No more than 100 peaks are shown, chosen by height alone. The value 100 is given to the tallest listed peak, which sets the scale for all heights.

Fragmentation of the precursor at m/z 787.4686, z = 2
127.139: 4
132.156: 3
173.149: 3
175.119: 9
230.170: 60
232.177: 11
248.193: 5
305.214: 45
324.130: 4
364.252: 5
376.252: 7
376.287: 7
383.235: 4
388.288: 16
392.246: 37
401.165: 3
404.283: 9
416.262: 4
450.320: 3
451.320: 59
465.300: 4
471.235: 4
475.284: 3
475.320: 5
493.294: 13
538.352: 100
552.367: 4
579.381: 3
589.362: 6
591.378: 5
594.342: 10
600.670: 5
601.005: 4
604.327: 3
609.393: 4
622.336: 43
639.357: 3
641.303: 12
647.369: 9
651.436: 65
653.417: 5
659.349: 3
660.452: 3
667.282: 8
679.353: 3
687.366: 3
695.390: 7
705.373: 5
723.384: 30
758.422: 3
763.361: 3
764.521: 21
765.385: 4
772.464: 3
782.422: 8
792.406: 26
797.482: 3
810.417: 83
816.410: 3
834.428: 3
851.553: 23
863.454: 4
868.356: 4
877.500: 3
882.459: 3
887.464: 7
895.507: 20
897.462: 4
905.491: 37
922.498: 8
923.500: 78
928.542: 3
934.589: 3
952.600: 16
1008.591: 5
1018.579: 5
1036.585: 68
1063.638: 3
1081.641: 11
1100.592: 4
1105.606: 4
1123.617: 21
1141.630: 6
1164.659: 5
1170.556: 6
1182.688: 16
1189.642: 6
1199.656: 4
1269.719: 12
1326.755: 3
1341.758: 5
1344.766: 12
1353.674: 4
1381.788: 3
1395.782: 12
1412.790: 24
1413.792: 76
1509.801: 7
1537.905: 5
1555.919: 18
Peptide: (tmtpro)-STETSIISK(tmtpro)
Assignment confidence: confident, 99%
Other candidates: -
Modifications: a TMTpro tag on the N-terminus and a TMTpro tag on K9; Theoretical neutral mass: 1572.9220 Da; Precursor mass error: +0.4 ppm; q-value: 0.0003; Protein: Transcriptional regulator ATRX (Atrx, Q61687); Species: Mus musculus
Peak labels:
- reporter, 127.139
- tag ion, 305.214
- a1, 364.252
- b1, 392.246
- y1, 451.320
- a2, 465.300
- b2-H2O, 475.284
- b2, 493.294
- y2, 538.352
- a3, 594.342
- b3-H2O, 604.327
- b3, 622.336
- y3, 651.436
- a4, 695.390
- b4-H2O, 705.373
- b4, 723.384
- y4, 764.521
- a5, 782.422
- b5-H2O, 792.406
- b5, 810.417
- y5, 851.553
- a6, 895.507
- b6-H2O, 905.491
- b6, 923.500
- y6-H2O, 934.589
- y6, 952.600
- a7, 1008.591
- b7-H2O, 1018.579
- b7, 1036.585
- y7-H2O, 1063.638
- y7, 1081.641
- b8-H2O, 1105.606
- b8, 1123.617
- y8, 1182.688

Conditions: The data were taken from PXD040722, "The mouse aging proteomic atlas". Sample: Mus musculus. The sample: strain: C57BL/6J; genotype: wild type; mixed in run: ages 6, 15, 24 and 30 months. Digestion of the proteins employed trypsin. Acquired on Orbitrap Fusion Lumos.